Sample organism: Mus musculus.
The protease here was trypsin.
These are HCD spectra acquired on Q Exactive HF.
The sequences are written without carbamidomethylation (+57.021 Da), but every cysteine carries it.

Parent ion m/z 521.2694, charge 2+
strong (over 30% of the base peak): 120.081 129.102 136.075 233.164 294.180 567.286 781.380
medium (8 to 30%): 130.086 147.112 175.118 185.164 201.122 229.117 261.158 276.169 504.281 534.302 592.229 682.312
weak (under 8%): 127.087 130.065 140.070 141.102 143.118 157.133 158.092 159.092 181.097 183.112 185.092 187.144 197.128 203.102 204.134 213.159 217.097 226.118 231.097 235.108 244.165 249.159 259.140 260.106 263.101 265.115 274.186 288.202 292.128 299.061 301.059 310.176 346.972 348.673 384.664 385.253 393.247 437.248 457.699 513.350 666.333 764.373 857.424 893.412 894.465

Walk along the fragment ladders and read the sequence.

The 2+ precursor ion, m/z 521.2694, has neutral mass 1040.524 Da.

y series, reading in from the C-terminus, initial value water plus a proton (19.018):
y1 175.118: +156.100 = R
y2 276.169: +101.051 = T
y4 567.286: +291.117 = a gap that could be Q + Y
y5 682.312: +115.026 = D
y6 781.380: +99.068 = V
y7 894.465: +113.085 = L/I
The whole peptide (MH+) lies 147.07 above the last y ion, matching F

Partial sequence: FLVD[291.117]TR. Mass does not tell L from I, so L stands for either.

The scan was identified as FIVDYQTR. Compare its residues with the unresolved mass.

291.117 = YQ (calculated 291.122)
Peptide mass: 1040.529 Da (calculated).

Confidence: 0.99
Matched peaks:
120.081 imm. F
233.164 a(2)+
781.380 y(6)+
136.075 imm. Y
567.286 y(4)+
175.118 y(1)+
682.312 y(5)+
261.158 b(2)+
185.164 internal-IV-CO
276.169 y(2)+
894.465 y(7)+
158.092 y(1)-NH3+
292.128 internal-YQ
213.159 internal-IV
259.140 y(2)-NH3+